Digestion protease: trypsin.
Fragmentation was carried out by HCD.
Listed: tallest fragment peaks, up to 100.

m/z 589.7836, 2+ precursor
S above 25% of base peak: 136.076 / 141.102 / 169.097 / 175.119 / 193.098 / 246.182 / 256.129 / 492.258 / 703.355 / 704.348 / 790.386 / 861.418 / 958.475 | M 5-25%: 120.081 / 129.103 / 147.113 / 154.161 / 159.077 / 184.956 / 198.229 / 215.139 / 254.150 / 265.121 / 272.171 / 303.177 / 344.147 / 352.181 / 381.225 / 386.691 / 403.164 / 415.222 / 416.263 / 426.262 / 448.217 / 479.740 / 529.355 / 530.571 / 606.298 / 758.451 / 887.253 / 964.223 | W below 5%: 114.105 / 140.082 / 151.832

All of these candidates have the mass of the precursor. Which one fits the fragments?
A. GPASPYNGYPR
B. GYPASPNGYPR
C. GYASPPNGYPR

B fits best.

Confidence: 0.99
Assigned peaks: 136.076 -> immonium Y, 141.102 -> internal PA-CO, 159.077 -> internal AS, 169.097 -> internal PA, 175.119 -> y(1), 193.098 -> a(2), 256.129 -> internal PAS, 272.171 -> y(2), 352.181 -> y(6)^2, 386.691 -> y(7)-H2O^2, 479.740 -> y(9)^2, 492.258 -> y(4), 606.298 -> y(5), 703.355 -> y(6), 790.386 -> y(7), 861.418 -> y(8), 958.475 -> y(9)